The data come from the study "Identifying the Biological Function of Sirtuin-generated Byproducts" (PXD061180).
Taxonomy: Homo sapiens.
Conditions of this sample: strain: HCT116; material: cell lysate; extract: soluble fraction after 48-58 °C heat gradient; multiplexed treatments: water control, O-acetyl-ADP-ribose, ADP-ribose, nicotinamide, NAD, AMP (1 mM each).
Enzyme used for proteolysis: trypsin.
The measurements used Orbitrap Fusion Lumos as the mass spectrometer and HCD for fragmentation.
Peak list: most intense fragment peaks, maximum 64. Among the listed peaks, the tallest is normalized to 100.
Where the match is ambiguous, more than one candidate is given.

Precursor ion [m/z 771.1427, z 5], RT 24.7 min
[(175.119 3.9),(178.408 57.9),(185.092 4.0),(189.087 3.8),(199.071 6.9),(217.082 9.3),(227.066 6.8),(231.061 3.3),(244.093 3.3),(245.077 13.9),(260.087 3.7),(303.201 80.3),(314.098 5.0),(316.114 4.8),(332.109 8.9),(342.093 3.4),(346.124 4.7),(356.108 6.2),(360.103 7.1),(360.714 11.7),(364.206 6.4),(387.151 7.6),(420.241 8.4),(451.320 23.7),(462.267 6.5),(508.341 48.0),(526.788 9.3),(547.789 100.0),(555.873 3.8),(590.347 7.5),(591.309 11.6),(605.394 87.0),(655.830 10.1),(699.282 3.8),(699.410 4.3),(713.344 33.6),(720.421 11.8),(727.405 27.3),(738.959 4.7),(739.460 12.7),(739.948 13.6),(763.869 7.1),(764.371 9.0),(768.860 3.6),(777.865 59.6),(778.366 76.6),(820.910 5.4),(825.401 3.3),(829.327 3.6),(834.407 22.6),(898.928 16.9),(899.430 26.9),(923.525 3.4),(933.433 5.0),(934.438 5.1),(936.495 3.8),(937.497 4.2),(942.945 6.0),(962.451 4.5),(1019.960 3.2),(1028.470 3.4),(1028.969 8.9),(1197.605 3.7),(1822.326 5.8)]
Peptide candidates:
#1 [TMTpro]-DLGHPVEEEDELESGDQEDEDDESEDPGK[TMTpro] - firm, 99%
Calculated monoisotopic mass: 3850.6798 Da
Precursor error: -0.7 ppm
Share of listed intensity explained: 71%
Bonds covered: 17 of 28
From protein: General vesicular transport factor p115 (USO1, O60763)
Measured neutral mass: 3850.677 Da
Matched peaks:
| m/z | ion |
|---|---|
| 451.320 | y1 |
| 508.341 | y2 |
| 605.394 | y3 |
| 303.201 | y3 2+ |
| 720.421 | y4 |
| 360.714 | y4 2+ |
| 936.495 | y6 |
| 420.241 | b1 |
| 590.347 | b3 |
| 727.405 | b4 |
| 364.206 | b4 2+ |
| 923.525 | b6 |
| 462.267 | b6 2+ |
| 526.788 | b7 2+ |
| 591.309 | b8 2+ |
| 655.830 | b9 2+ |
| 713.344 | b10 2+ |
| 777.865 | b11 2+ |
| 834.407 | b12 2+ |
| 898.928 | b13 2+ |
| 1028.470 | b16 2+ |
| 768.860 | b11-H2O 2+ |
| 825.401 | b12-H2O 2+ |
| 933.433 | b14-H2O 2+ |
| 699.410 | a4 |
| 189.087 | internal ES-CO |
| 199.071 | internal ES-H2O |
| 217.082 | internal ES |
| 227.066 | internal ED-H2O |
| 231.061 | internal DD |
| 244.093 | internal DQ |
| 245.077 | internal ED |
| 260.087 | internal SGD |
| 314.098 | internal DES-H2O |
| 332.109 | internal DES |
| 342.093 | internal DED-H2O |
| 346.124 | internal ESE |
| 360.103 | internal DED |
| 699.282 | internal PVEEED |
| 778.366 | b11 2+ iso1 |
| 899.430 | b13 2+ iso1 |
| 937.497 | y6 iso1 |